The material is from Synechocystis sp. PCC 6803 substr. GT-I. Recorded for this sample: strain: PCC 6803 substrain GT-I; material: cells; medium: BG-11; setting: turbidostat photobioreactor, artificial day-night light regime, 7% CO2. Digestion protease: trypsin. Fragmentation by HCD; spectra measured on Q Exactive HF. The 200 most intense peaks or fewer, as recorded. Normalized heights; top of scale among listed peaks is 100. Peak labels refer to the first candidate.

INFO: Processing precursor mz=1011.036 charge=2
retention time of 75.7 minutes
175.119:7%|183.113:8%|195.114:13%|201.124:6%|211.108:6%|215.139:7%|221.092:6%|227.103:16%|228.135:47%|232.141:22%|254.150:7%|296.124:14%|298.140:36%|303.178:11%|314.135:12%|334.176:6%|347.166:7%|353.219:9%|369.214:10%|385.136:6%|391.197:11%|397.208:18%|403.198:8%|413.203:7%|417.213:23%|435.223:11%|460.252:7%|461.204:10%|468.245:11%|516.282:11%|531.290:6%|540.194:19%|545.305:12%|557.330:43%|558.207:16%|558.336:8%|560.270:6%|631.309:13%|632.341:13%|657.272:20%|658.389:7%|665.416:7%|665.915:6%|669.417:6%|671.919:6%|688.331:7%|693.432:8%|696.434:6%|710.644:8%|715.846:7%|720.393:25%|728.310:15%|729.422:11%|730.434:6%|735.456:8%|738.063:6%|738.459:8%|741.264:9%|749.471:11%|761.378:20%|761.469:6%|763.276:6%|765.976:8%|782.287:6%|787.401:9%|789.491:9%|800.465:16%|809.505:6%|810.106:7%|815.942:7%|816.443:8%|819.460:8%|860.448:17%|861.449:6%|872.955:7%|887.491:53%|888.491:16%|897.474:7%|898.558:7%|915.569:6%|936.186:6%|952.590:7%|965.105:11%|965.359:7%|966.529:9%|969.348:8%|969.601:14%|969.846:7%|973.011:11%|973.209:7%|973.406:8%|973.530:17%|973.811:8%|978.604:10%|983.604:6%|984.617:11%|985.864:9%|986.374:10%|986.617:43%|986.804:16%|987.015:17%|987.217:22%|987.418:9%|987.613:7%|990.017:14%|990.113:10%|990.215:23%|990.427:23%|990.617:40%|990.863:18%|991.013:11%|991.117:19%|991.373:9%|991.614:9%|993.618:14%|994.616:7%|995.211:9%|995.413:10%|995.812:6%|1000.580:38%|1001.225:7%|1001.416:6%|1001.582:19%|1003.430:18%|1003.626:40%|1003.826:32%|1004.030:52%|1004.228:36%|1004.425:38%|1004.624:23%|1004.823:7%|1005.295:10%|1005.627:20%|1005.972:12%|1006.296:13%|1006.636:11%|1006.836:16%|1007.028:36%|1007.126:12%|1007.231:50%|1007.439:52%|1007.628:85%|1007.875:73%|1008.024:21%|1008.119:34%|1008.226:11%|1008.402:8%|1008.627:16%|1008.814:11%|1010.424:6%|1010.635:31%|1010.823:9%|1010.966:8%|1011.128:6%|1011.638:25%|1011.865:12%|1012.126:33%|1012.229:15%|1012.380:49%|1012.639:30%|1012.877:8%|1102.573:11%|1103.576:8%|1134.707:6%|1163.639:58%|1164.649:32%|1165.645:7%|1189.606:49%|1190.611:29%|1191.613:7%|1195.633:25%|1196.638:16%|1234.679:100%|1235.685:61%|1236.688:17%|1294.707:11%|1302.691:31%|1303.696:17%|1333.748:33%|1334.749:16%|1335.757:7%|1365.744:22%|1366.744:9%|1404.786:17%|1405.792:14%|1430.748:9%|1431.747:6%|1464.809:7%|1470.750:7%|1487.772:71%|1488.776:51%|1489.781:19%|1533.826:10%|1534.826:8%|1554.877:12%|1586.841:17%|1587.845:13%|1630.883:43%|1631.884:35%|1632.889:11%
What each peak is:
- y1, 175.12
- y3, 303.18
- y5, 545.31
- y6, 658.39
- y7, 729.42
- y8, 800.47
- y9, 887.49
- y10, 1000.58
- y11, 1163.64
- y12, 1234.68
- y13, 1333.75
- y14, 1404.79
- y15, 1533.83
- y16, 1630.88
- y16++, 815.94
- y17++, 897.47
- b2, 228.14
- b3, 391.20
- b6, 688.33
- b7, 787.40
- b2-NH3, 211.11
- internal-PEA, 298.14
- internal-VAY, 334.18
- internal-PEAV, 397.21
- internal-AYIS, 435.22
- internal-YPEA, 461.20
- internal-PEAVA, 468.25
- internal-PEAVAY, 631.31
- y16++ isotope, 816.44
- y9 isotope, 888.49
- y10 isotope, 1001.58
- y11 isotope, 1164.65
- y11 2nd isotope, 1165.65
- y12 isotope, 1235.69
- y12 2nd isotope, 1236.69
- y13 isotope, 1334.75
- y13 2nd isotope, 1335.76
- y14 isotope, 1405.79
- y15 isotope, 1534.83
- y16 isotope, 1631.88
- y16 2nd isotope, 1632.89
Likeliest peptide: LNYPEAVAYISAAILEGAR, probability 0.99
Modified residues: none | Elemental formula: C92H145N23O28 | Theoretical neutral mass: 2020.0629 Da | Share of listed intensity explained: 26% | Backbone bonds with an ion: 15 of 18 | Source protein: Urease subunit gamma (ureA, P73796) | Position in protein: 30-48 | Protein's organism: Synechocystis sp. | Observed mass: 2020.057 Da | Order taken from the database: L1-N2, L15-E16, G17-A18